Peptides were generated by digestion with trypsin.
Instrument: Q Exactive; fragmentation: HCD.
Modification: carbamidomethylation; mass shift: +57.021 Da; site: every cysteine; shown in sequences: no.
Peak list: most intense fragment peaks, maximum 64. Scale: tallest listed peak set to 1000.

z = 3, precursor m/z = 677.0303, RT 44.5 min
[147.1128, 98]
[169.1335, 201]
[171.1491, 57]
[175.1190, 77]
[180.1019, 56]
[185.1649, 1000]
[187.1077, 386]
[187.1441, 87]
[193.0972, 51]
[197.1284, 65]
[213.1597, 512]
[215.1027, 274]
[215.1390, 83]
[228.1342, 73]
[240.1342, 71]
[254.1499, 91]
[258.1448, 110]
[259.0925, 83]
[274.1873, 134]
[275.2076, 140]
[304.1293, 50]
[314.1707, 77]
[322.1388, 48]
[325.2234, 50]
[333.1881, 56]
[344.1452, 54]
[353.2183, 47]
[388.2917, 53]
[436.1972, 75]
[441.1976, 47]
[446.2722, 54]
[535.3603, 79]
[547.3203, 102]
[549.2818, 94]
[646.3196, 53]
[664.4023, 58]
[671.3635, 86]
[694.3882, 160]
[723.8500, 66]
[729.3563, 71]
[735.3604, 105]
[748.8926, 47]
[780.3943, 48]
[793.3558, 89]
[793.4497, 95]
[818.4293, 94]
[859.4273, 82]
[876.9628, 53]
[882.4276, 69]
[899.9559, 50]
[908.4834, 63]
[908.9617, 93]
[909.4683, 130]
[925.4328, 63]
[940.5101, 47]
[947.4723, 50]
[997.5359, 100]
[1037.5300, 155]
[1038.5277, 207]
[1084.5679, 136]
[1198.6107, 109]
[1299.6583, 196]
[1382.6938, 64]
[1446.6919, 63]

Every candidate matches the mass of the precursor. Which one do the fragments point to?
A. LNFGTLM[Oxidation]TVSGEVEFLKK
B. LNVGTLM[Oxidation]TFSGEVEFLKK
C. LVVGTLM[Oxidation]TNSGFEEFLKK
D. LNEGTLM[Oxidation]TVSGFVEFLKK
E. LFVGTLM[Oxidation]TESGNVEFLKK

C

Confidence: very strong
What each peak is: 185.1649 [a2], 213.1597 [b2], 1299.6583 [y11], 275.2076 [y2], 1084.5679 [y9], 909.4683 [y16^2+i], 258.1448 [int(VGT)], 1198.6107 [y10], 997.5359 [y8], 147.1128 [y1], 793.4497 [y6], 908.9617 [y16^2], 187.1441 [int(TL-CO)], 215.1390 [int(TL)], 259.0925 [int(EE)], 859.4273 [y15^2], 535.3603 [y4], 240.1342 [int(VGT-H2O)], 723.8500 [y12^2], 197.1284 [int(TL-H2O)], 1382.6938 [y12-CH4SO], 1446.6919 [y12], 664.4023 [y5], 388.2917 [y3], 876.9628 [y16-CH4SO^2], 899.9559 [y16-H2O^2], 780.3943 [y13^2], 940.5101 [y7]